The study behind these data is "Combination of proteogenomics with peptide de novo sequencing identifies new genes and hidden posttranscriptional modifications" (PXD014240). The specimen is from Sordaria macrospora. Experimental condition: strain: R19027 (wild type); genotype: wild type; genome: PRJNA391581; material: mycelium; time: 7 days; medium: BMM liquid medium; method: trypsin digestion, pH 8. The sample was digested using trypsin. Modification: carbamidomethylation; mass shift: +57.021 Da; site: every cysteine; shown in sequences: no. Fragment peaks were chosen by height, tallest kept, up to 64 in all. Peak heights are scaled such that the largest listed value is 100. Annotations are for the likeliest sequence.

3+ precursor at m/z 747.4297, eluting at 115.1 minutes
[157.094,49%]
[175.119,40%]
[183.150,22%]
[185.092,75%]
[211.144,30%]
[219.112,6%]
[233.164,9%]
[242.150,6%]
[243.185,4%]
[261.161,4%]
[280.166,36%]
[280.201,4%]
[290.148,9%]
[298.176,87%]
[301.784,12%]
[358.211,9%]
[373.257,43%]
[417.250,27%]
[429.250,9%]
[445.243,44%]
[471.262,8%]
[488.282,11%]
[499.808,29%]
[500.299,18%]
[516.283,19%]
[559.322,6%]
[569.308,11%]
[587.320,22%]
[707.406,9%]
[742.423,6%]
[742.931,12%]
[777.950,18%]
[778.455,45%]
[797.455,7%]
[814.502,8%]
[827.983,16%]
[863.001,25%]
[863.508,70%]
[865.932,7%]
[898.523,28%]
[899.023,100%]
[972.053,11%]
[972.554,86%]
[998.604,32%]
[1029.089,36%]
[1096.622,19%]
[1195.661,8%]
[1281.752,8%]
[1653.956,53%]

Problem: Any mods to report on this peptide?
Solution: None.

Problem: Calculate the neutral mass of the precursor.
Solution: Taking the proton mass 1.00728 off the m/z and then multiplying by 3 gives 2239.267 Da.

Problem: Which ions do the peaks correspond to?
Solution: 175.119 -> y1 +R; 373.257 -> y3 +VV; 488.282 -> y4 +D; 998.604 -> y9; 499.808 -> y9++; 742.423 -> y14++; 777.950 -> y15++ +A; 1653.956 -> y16 +V; 863.001 -> y17++ +A; 898.523 -> y18++ +A; 972.053 -> y19++ +F; 185.092 -> b2 +SP; 298.176 -> b3 +L; 445.243 -> b4 +F; 516.283 -> b5 +A; 587.320 -> b6 +A; 471.262 -> y4-NH3; 797.455 -> y7-NH3; 1096.622 -> y10-NH3; 1195.661 -> y11-NH3; 280.166 -> b3-H2O; 569.308 -> b6-H2O; 157.094 -> a2; 417.250 -> a4; 559.322 -> a6; 183.150 -> internal-PL-CO; 211.144 -> internal-PL; 219.112 -> internal-FA; 233.164 -> internal-LF-CO; 242.150 -> internal-AAV; 261.161 -> internal-LF; 290.148 -> internal-FAA; 358.211 -> internal-PLF; 429.250 -> internal-PLFA

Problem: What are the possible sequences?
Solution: SPLFAAVAASLVDLAGLRDVVR (99%)

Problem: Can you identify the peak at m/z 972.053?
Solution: m/z 972.053 is assigned as y19++, that is, the last 19 residues (FAAVAASLVDLAGLRDVVR), charge 2+.

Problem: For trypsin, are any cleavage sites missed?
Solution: 1: after R18.